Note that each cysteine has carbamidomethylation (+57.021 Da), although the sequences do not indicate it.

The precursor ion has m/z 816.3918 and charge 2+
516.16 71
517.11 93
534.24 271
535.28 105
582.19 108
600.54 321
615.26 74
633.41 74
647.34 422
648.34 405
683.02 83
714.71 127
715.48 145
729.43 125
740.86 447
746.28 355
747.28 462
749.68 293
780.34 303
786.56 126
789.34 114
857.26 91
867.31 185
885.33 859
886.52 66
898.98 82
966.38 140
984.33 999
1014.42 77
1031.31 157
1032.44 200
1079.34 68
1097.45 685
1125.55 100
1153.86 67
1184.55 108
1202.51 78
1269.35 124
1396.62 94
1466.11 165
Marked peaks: b11 at 984.33 | b10 at 885.33 | b12 at 1097.45 | y8 at 747.28 | b7 at 600.54 | y11 at 1032.44 | b10-H2O at 867.31 | b8 at 715.48 | b11-H2O at 966.38 | y8-H2O at 729.43 | b14 at 1269.35 | y13-H2O at 1184.55 | b7-H2O at 582.19 | y6-H2O at 517.11 | y13 at 1202.51 | y11-H2O at 1014.42 | b12-H2O at 1079.34 | b10+i at 886.52
Leading candidate: TADAAGLDAVVLGDGTAD (probable)
Mods: none
Bonds covered: 7 of 17
Protein: 23S rRNA (guanosine(2553)-2'-O)-methyltransferase RlmP (rlmP, P94538)
Position in protein: 124-141
Taxon: Bacillus subtilis
Observed mass: 1630.769 Da

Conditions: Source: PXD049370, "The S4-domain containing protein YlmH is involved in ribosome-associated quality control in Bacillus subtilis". The sample was sourced from Bacillus subtilis subsp. subtilis str. 168. Conditions of this sample: strain: 168; material: cells; medium: LB; extract: anti-FLAG affinity pull-down, in-gel tryptic digest. The enzyme used for digestion was trypsin. The instrument used was Q Exactive Plus. Expect fragment mass errors of up to 0.5 m/z.